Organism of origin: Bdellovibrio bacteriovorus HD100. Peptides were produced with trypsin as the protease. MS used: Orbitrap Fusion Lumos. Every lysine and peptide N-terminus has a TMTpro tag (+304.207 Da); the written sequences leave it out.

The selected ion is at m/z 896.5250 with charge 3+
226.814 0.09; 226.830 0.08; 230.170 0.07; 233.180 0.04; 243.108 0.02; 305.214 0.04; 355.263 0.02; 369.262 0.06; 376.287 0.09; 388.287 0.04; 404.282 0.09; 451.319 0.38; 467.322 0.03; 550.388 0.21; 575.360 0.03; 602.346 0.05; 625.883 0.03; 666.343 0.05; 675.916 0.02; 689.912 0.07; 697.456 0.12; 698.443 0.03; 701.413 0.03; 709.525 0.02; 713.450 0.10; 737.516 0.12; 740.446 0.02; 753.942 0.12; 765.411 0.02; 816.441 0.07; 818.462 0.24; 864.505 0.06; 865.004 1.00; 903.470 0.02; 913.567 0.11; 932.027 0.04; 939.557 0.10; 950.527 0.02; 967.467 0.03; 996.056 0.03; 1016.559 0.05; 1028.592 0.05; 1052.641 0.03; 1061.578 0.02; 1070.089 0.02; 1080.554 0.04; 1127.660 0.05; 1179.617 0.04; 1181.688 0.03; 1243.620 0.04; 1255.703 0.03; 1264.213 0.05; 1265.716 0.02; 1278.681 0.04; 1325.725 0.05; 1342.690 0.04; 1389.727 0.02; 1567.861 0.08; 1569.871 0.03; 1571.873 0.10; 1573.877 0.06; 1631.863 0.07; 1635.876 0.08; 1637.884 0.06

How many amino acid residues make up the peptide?
Number of residues: 15.

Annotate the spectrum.
y1+ at 451.32, y2+ at 550.39, y3+ at 697.46, y5+ at 939.56, y6+ at 1052.64, y7+ at 1181.69, b1+ at 737.52, b1++ at 369.26, b3++ at 467.32, b5++ at 575.36, b6++ at 625.88, b7++ at 689.91, b8++ at 753.94, b9++ at 818.46, b11++ at 932.03, b12++ at 996.06, a1+ at 709.53, intact tag at 305.21

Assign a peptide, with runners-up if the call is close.
1. KPVSETQQEINQFVK (99%)
Likely also present: VM[Oxidation]DVDSLYVK [z=2] - b3+ at 666.34, y3+ at 713.45, b4+ at 765.41, y5+ at 913.57, b6+ at 967.47, y6+ at 1028.59, b7+ at 1080.55, y7+ at 1127.66, b8+ at 1243.62, b9+ at 1342.69, y9+ at 1389.73